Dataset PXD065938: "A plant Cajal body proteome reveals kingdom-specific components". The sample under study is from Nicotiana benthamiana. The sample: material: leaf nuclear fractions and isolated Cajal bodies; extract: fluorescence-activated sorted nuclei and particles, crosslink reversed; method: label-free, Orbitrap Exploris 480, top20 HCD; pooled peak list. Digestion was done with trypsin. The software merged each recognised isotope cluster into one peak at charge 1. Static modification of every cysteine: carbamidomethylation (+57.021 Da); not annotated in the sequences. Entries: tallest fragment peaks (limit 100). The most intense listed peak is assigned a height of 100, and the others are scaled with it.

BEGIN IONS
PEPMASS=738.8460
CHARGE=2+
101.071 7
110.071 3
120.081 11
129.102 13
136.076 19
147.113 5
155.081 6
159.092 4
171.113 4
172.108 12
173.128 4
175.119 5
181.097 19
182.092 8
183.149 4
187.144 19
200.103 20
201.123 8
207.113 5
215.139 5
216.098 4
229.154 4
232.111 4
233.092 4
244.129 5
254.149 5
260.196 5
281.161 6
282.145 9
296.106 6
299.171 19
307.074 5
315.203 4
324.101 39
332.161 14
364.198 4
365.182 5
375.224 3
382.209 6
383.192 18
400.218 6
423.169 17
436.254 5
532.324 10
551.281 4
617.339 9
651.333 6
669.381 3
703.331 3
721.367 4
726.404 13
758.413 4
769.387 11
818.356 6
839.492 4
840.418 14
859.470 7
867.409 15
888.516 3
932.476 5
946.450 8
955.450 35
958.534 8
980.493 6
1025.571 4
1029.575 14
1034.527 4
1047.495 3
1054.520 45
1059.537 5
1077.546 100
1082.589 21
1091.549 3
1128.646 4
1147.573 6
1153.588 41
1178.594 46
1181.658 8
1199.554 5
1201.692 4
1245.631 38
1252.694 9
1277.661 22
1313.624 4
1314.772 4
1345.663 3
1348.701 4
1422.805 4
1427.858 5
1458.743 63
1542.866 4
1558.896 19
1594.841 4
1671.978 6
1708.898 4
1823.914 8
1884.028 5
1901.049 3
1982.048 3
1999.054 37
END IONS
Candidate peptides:
- YCVVDAFADAAFK 99%
Modified residues: only the fixed ones
Chemical formula: C68H97N15O20S
Calculated mass: 1475.6755 Da
Mass error: +1.3 ppm
Explained intensity: 24%
Bonds covered: 9 of 12
Peaks accounted for:
147.113 → y1
436.254 → y4
551.281 → y5
769.387 → y7
840.418 → y8
955.450 → y9
1054.520 → y10
1153.588 → y11
1313.624 → y12
324.101 → b2
423.169 → b3
129.102 → y1-H2O
296.106 → a2
120.081 → imm(F)
136.076 → imm(Y)